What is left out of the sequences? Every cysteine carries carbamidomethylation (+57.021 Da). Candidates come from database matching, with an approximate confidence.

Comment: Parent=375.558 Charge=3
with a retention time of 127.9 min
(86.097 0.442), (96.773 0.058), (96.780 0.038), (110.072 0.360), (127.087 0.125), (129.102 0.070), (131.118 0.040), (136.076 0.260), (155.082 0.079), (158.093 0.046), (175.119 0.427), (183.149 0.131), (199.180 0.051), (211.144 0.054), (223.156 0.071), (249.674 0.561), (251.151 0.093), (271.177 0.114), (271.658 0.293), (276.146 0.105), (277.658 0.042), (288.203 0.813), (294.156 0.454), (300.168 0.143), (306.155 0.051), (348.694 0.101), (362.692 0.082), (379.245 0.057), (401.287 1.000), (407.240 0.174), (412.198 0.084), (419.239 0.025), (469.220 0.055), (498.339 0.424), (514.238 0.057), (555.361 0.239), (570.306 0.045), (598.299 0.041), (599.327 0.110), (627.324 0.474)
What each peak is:
ion	m/z
y1 +R	175.119
y2 +L	288.203
y3 +L	401.287
y4 +P	498.339
y4^2+	249.674
y5 +G	555.361
b3 +GVH	294.156
b4 +L	407.240
b5 +Y	570.306
b6 +G	627.324
b7^2+ +P	362.692
b8^2+ +L	419.239
y1-NH3	158.093
y2-NH3	271.177
b3-H2O	276.146
a2	129.102
a4	379.245
a6	599.327
internal GP-CO	127.087
internal GP	155.082
internal PL-CO	183.149
internal PL	211.144
internal HL-CO	223.156
internal HL	251.151
immonium L/I	86.097
immonium H	110.072
immonium Y	136.076
What it could be: {"GVHLYGPLLR": "99%"}
PTMs: none
Chemical formula: C53H85N15O12
Share of listed intensity explained: 87%
Bond coverage: 7 of 9
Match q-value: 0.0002

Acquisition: Digestion of the proteins employed trypsin. Spectra from Q Exactive, fragmentation method HCD.